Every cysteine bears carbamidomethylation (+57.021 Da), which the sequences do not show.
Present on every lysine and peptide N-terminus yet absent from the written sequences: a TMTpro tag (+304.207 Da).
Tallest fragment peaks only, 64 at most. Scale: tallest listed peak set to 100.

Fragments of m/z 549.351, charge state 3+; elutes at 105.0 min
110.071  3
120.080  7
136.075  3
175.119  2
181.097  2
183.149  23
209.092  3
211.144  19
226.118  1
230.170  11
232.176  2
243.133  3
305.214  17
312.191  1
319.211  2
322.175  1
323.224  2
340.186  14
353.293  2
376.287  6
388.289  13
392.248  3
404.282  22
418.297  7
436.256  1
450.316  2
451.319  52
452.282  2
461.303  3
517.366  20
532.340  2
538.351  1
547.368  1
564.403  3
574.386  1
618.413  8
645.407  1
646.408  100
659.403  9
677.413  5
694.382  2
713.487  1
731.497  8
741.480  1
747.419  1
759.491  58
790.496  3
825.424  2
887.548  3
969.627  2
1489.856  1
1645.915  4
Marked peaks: {"y1 +K": 451.32, "y3 +EP": 677.41, "y4 +L": 790.50, "y5 +P": 887.55, "b1 +V": 404.28, "b2 +L": 517.37, "b3 +E": 646.41, "b4 +I": 759.49, "b6 +PL": 969.63, "y3-H2O": 659.40, "b4-H2O": 741.48, "a1": 376.29, "a3": 618.41, "a4": 731.50, "IP-CO internal": 183.15, "IP internal": 211.14, "LE internal": 243.13, "EIP-H2O internal": 322.18, "EIP internal": 340.19, "intact tag": 305.21}
Candidates, best first: {"VLEIPLEPK": "very strong, 99%"}
Modifications: only the fixed ones
Elemental formula: C65[13C]14H134N12[15N]4O20
Cleavages seen: 7 of 8
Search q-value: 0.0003
Species: Mus musculus
Residues the ladder does not order: E7-P8

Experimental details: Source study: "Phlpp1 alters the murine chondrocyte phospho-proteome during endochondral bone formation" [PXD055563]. Organism(s): Mus musculus. Experimental condition: material: chondrocytes; extract: total protein (unenriched); fraction: 10. The proteins were cleaved with trypsin. MS instrument: Orbitrap Fusion Lumos.